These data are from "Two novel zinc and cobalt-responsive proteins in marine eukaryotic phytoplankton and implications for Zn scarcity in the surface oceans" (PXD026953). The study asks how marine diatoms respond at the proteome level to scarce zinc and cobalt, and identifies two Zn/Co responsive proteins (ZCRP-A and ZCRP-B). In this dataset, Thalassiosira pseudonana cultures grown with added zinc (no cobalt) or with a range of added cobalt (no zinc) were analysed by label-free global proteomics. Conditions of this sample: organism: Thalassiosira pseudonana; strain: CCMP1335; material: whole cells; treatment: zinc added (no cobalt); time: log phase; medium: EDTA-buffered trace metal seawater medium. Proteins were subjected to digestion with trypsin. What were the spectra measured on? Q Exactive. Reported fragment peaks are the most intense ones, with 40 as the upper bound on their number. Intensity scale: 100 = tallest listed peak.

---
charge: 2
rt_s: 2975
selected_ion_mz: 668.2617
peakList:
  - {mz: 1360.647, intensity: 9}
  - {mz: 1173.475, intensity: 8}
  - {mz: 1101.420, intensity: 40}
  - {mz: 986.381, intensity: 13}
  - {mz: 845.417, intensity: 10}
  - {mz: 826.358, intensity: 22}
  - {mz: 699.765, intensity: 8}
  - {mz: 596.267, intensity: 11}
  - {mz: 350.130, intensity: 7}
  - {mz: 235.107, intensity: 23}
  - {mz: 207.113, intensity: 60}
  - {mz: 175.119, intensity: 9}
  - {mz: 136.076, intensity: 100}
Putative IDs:
#1 YADC(+57.02)TEEEYR (prob. 99%)
Modifications: carbamidomethylation on C4
Bond coverage: 5 of 9
From protein: Cathepsin propeptide inhibitor domain-containing protein (THAPSDRAFT_4439, B8BZA2)
Protein positions: 263-272
Order not shown by the fragments: Y1-A2, T5-E6, E7-Y9
Peak labels: immonium Y 136.08, y1 175.12, a2 207.11, b2 235.11, y4 596.27, y6 826.36, y7 986.38, y8 1101.42